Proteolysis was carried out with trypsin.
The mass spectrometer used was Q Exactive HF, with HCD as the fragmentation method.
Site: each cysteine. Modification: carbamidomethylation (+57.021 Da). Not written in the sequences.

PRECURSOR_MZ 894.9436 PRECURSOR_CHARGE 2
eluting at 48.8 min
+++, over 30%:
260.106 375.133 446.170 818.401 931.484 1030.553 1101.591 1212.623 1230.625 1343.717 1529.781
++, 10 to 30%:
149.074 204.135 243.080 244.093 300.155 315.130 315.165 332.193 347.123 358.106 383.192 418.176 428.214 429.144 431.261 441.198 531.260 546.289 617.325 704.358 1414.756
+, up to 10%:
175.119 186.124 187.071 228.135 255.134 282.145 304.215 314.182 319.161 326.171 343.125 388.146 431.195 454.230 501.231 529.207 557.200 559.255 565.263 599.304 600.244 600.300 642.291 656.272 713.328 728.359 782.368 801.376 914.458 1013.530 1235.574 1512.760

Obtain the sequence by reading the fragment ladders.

In neutral form, the 2+ precursor at m/z 894.9436 has a mass of 1787.873 Da.

Take water plus a proton (19.018) as the start and read the y series from the C-terminus:
y2 204.135: +185.117 = a gap, perhaps G + K
y3 332.193: +128.058 = Q
y4 431.261: +99.068 = V
y5 546.289: +115.028 = D
y6 617.325: +71.036 = A
y7 704.358: +87.033 = S
y8 818.401: +114.043 = N
y9 931.484: +113.083 = L/I
y10 1030.553: +99.069 = V
y11 1101.591: +71.038 = A
y12 1230.625: +129.034 = a mass that would fit E
y13 1343.717: +113.092 = L/I
y14 1414.756: +71.039 = A
y15 1529.781: +115.025 = D
Beyond the last y ion, up to the whole peptide (MH+): 259.10 = a gap, perhaps C(+57.02) + V, or M + Q

b-ion series, N-terminus onward, starting at 1.007 (a proton):
b2 260.106: +259.099 = a gap, perhaps C(+57.02) + V, or M + Q
b3 375.133: +115.027 = D
b4 446.170: +71.037 = A
b5 559.255: +113.085 = L/I

So far the sequence reads [gap 259.099]DAL[gap 129.034]AVLNSADVQ[gap 185.117], with masses in place of the unread parts. I and L are not distinguished.

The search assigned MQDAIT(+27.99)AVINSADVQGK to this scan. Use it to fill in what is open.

259.099 = MQ (calculated 259.099)
129.034 = T(+27.99) (calculated 129.043)
185.117 = GK (calculated 185.116)
Total: 1787.872 Da calculated, 1787.873 Da from the precursor.

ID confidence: 90%
Identified fragments:
- 204.14: y2
- 332.19: y3
- 431.26: y4
- 546.29: y5
- 617.33: y6
- 704.36: y7
- 818.40: y8
- 931.48: y9
- 1030.55: y10
- 1101.59: y11
- 1230.63: y12
- 1343.72: y13
- 1414.76: y14
- 1529.78: y15
- 260.11: b2
- 375.13: b3
- 446.17: b4
- 559.26: b5
- 186.12: y2-H2O
- 314.18: y3-H2O
- 315.17: y3-NH3
- 600.30: y6-NH3
- 801.38: y8-NH3
- 914.46: y9-NH3
- 1013.53: y10-NH3
- 1212.62: y12-H2O
- 1512.76: y15-NH3
- 243.08: b2-NH3
- 358.11: b3-NH3
- 429.14: b4-NH3
- 418.18: a4
- 531.26: a5
- 187.07: DA internal
- 228.14: IN internal
- 244.09: QD internal
- 300.16: DAI internal
- 315.13: QDA internal
- 388.15: NSAD internal
- 428.21: QDAI internal